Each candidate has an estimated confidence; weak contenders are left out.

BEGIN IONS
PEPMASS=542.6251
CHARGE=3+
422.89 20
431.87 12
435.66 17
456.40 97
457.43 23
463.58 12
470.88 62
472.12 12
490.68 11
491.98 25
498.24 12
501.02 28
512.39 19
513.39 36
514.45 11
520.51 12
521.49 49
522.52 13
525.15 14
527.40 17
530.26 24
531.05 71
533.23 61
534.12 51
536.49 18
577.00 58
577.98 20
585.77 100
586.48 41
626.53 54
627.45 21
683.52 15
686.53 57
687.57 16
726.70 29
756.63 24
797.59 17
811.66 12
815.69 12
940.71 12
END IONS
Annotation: 456.40 = y4, 686.53 = y6, 815.69 = y7, 501.02 = y9++, 513.39 = b4, 626.53 = b5, 683.52 = b6, 811.66 = b7, 940.71 = b8, 470.88 = b8++, 521.49 = b9++, 585.77 = b10++, 797.59 = y7-H2O, 512.39 = b9-H2O++, 577.00 = b10-H2O++, 726.70 = b13++ or y13-H2O++, 457.43 = y4 isotope, 514.45 = b4 isotope, 627.45 = b5 isotope, 687.57 = y6 isotope
Best match: REQVIGQETEPALR
Match probability: 99%
Chemical formula: C68H116N22O24
Calculated monoisotopic mass: 1624.8533 Da
Mass error: +0.1 ppm
Share of listed intensity explained: 60%
Bond coverage: 7 of 13
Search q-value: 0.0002
Taxon: Selaginella moellendorffii
Neutral mass: 1624.853 Da
Order not shown by the fragments: R1-V4, P11-R14

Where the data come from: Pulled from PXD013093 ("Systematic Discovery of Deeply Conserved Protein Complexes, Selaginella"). The origin of the sample is Selaginella moellendorffii. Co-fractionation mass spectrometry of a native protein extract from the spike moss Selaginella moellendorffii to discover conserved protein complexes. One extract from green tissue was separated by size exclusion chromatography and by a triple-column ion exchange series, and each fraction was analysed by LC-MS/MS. Sample conditions: run type: fraction series; material: green tissue; extract: native protein extract, size exclusion chromatography; fraction: SEC fraction 06. The proteins had been digested by trypsin. Mass spectrometer used: Orbitrap Fusion Lumos. The fragment scans are low resolution (about ±0.5 m/z).